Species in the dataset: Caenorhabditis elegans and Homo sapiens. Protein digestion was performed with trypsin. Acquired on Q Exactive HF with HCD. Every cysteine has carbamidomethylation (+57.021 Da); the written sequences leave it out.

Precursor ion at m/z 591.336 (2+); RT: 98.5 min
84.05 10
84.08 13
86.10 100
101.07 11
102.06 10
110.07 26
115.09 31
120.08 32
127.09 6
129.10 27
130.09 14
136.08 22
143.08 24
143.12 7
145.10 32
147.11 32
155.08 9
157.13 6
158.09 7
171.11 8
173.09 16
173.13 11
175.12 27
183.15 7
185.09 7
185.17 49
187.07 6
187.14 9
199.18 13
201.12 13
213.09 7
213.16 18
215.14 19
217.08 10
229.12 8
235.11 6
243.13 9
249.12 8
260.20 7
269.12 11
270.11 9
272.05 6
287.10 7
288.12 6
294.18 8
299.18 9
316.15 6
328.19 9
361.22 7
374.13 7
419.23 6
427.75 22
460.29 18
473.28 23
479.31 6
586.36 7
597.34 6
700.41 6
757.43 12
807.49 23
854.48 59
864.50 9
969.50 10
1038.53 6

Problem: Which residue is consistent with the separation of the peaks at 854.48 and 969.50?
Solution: The gap is 115.02, which matches aspartate (D), residue mass 115.03.

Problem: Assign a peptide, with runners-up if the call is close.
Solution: VLDPGNLGAIGR
Confidence: confident

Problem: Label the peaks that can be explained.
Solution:
175.12 → y1
473.28 → y5
586.36 → y6
700.41 → y7
757.43 → y8
854.48 → y9
427.75 → y9++
969.50 → y10
213.16 → b2
328.19 → b3
158.09 → y1-NH3
419.23 → y9-NH3++
185.17 → a2
269.12 → PGN internal
270.11 → DPG internal
86.10 → L/I immonium

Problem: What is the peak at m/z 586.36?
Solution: The peak at m/z 586.36 is the ion y6, which here means the last 6 residues (LGAIGR), charge 1+.

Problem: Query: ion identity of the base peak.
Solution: m/z 86.10 is assigned as L/I immonium, that is, the immonium ion of leucine or isoleucine.

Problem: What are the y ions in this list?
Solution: y1, y5, y6, y7, y8, y9 and y10.

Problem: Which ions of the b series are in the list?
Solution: b2 and b3.